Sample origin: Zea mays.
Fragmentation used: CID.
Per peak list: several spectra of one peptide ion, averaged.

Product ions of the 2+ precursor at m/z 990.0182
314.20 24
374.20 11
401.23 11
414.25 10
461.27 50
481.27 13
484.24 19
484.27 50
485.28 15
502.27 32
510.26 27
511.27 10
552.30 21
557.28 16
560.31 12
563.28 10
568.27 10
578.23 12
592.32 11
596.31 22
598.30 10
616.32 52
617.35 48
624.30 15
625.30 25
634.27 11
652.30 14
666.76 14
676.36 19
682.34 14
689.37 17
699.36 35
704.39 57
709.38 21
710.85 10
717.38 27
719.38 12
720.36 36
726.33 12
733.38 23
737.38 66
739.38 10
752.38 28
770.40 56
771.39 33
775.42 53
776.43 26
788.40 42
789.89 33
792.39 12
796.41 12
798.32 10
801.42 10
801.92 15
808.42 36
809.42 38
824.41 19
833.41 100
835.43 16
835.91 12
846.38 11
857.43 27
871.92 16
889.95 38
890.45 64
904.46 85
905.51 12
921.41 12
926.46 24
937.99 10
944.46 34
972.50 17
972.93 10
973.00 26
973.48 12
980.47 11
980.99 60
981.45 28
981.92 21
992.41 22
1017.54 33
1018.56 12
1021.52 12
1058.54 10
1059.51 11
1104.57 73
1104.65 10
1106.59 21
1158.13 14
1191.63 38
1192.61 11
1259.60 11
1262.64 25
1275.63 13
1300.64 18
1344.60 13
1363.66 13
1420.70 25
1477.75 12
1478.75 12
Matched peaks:
461.27  y4
617.35  y6 +GV
704.39  y7 +S
775.42  y8 +A
904.46  y9 +E
1017.54  y10 +L
1104.57  y11 +S
1191.63  y12 +S
596.31  y12 2+
1262.64  y13 +A
1363.66  y14 +T
682.34  y14 2+
1420.70  y15 +G
710.85  y15 2+
1477.75  y16 +G
739.38  y16 2+
789.89  y17 2+ +T
833.41  y18 2+ +S
889.95  y19 2+ +I
314.20  b3 +SII
401.23  b4 +S
502.27  b5 +T
616.32  b7 +GG
717.38  b8 +T
788.40  b9 +A
1275.63  b14
824.41  y18-H2O 2+
937.99  y20-NH3 2+
484.27  b5-H2O
598.30  b7-H2O
699.36  b8-H2O
770.40  b9-H2O
857.43  b10-H2O
944.46  b11-H2O
1344.60  b15-H2O
689.37  a8
980.99  precursor-H2O 2+
485.28  b5-H2O isotope
771.39  b9-H2O isotope
776.43  y8 isotope
890.45  y19 2+ isotope
1018.56  y10 isotope
1478.75  y16 isotope
Possible sequences: {"SIISTGGTASSLEASGVNVTK": "99%"}
Modified residues: none | Chemical formula: C82H143N23O33 | Theoretical neutral mass: 1978.0219 Da | Intensity explained: 60%